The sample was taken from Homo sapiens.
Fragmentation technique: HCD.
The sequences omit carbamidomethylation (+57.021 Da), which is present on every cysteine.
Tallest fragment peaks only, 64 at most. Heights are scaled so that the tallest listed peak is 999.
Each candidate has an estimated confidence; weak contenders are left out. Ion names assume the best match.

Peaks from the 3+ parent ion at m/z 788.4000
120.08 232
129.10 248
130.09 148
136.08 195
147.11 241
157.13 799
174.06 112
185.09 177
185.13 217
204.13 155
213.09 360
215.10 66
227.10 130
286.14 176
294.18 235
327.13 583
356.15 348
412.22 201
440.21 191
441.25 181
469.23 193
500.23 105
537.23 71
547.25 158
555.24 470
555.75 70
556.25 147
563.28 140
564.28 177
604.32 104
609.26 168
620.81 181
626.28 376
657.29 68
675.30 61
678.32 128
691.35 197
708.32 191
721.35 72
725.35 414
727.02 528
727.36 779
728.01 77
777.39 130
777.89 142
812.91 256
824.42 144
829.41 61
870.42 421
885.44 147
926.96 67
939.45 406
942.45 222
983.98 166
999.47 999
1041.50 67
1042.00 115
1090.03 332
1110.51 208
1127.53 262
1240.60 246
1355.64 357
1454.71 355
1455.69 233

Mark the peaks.
y1 (147.11), y2 (294.18), y3 (441.25), y4 (604.32), y5 (691.35), y7 (885.44), y8 (942.45), y9 (999.47), y9(2+) (500.23), y10 (1127.53), y11 (1240.60), y11(2+) (620.81), y12 (1355.64), y12(2+) (678.32), y13 (1454.71), y14(2+) (777.39), y15(2+) (812.91), y16(2+) (870.42), y17(2+) (926.96), y18(2+) (983.98), y19(2+) (1041.50), y20(2+) (1090.03), y20(3+) (727.02), b2 (185.13), y1-H2O (129.10), y1-NH3 (130.09), y10-NH3 (1110.51), y10-NH3(2+) (555.75), b7-H2O (721.35), a2 (157.13), internal PD-CO (185.09), internal PD (213.09), internal VD (215.10), internal DAV (286.14), internal PDN (327.13), internal IPDN (440.21), internal PDNLD (555.24), internal PDNLDA (626.28), imm. F (120.08), imm. Y (136.08), y20(3+) isotope (727.36), y14(2+) isotope (777.89), y19(2+) isotope (1042.00)

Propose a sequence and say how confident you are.
AIPDNLDAVVDLQGGGHSYFFK, probability 99%